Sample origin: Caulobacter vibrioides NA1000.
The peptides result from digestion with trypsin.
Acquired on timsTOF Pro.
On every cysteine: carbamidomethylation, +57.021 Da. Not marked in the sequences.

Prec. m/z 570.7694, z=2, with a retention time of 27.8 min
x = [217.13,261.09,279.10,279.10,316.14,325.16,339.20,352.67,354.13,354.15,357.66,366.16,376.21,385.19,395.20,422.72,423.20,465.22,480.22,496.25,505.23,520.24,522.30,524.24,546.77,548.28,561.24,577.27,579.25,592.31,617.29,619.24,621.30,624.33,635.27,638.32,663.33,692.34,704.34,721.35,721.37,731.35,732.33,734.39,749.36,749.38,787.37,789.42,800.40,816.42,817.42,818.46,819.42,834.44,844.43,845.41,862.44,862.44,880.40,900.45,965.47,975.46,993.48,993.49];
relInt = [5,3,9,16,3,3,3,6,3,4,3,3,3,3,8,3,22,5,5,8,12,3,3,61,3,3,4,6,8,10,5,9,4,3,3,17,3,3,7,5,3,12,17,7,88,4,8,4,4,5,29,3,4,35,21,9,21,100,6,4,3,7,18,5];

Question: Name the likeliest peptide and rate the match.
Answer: GLDHTPQLME
Match probability: 0.99

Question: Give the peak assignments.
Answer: 862.44 b8, 749.36 b7, 524.24 b5, 834.44 a8, 423.20 b4, 844.43 b8-H2O, 993.48 b9, 732.33 b7-NH3, 279.10 y2, 731.35 b7-H2O, 845.41 b8-NH3, 496.25 a5, 395.20 a4, 975.46 b9-H2O, 617.29 y5, 621.30 b6, 339.20 int PQL, 422.72 b8-H2O++, 520.24 y4, 261.09 y2-H2O

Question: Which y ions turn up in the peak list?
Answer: y2, y4 and y5.

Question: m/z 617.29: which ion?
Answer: The signal at m/z 617.29 is annotated y5: the last 5 residues (PQLME), charge 1+.

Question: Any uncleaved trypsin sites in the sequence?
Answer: Missed sites: 0.

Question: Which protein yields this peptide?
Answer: ATP-grasp domain protein (CCNA_03848, A0A0H3CDC5), residues 247 to 256.